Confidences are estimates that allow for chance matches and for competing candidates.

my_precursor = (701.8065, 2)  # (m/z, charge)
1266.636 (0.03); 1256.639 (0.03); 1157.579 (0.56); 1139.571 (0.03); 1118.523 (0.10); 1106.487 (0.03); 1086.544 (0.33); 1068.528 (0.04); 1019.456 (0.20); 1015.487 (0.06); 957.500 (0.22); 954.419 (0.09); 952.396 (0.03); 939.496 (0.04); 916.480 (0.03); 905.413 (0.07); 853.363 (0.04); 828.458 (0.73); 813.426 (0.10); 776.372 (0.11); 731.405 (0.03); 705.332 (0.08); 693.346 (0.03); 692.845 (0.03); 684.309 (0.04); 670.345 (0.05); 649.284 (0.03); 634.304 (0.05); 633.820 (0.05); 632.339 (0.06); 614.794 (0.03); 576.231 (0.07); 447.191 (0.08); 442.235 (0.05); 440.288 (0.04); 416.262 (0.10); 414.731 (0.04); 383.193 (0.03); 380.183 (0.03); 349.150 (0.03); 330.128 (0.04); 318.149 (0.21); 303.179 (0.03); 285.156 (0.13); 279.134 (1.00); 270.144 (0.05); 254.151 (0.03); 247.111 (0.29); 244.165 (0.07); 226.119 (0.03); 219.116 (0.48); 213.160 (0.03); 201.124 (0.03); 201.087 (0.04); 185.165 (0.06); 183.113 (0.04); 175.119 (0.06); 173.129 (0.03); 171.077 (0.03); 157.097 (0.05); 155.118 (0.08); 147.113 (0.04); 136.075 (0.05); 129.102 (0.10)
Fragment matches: 136.075 [immonium Y], 185.165 [a2], 213.160 [b2], 279.134 [y2], 380.183 [y3], 649.284 [b6], 952.396 [b9]
Ranked matches:
* LVDSSM[+15.9949]STDATPY - 60%

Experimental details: The sample was sourced from Scophthalmus maximus. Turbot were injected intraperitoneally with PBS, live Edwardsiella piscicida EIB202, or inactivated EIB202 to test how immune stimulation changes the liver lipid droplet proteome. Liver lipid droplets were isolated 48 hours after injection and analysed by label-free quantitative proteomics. The sample was digested using trypsin. Acquisition: HCD on Q Exactive HF.